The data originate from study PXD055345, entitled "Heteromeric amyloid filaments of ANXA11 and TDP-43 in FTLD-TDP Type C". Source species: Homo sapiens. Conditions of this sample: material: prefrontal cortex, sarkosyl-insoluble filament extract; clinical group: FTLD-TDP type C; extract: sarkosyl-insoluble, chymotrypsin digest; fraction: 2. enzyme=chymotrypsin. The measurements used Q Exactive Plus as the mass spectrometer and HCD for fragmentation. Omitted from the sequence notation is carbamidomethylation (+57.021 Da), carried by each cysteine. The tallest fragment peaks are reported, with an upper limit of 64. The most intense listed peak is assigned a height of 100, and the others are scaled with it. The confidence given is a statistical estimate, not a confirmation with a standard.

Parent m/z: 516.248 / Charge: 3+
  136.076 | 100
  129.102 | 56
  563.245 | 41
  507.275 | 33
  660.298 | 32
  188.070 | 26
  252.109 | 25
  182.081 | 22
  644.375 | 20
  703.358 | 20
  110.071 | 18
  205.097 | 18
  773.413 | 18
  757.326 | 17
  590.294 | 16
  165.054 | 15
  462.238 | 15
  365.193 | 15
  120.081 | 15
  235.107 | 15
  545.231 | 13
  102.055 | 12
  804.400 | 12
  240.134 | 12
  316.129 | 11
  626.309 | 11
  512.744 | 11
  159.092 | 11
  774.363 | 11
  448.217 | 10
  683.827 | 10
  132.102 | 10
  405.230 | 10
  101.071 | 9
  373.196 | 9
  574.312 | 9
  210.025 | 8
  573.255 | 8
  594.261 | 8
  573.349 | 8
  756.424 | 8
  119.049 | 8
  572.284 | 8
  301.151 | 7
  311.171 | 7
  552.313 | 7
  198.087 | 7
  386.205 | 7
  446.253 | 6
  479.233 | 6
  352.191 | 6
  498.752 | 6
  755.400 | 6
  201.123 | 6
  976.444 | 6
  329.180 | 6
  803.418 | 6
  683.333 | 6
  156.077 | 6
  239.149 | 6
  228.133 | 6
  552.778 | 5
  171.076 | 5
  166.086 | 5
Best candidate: DFKGDPIGGHINNY
Chance of being right: 99%
PTMs: none; Formula: C69H99N19O22; Calculated mass: 1545.7212 Da; Bonds covered: 7 of 13; Protein: Unconventional myosin-Id (MYO1D, O94832); Residues: 171-184; Species: Homo sapiens; Observed mass: 1545.722 Da; Order taken from the database: D1-G4, G8-H10, I11-N12
Explained peaks:
m/z 110.071: H immonium
m/z 120.081: F immonium
m/z 136.076: Y immonium
m/z 182.081: y1
m/z 228.133: int IGG
m/z 235.107: a2
m/z 252.109: int GGH
m/z 301.151: int KGD
m/z 365.193: int HIN
m/z 448.217: b4
m/z 479.233: int HINN
m/z 512.744: b10^2
m/z 545.231: b5-18
m/z 563.245: b5
m/z 626.309: b12^2
m/z 660.298: b6
m/z 683.333: b13^2
m/z 757.326: y7-17
m/z 774.363: y7
Probable co-eluting peptide: ARFAQEAEAARVDL [z=3] - y1 132.102, b4 446.253, b5 574.312, y6 644.375, y7 773.413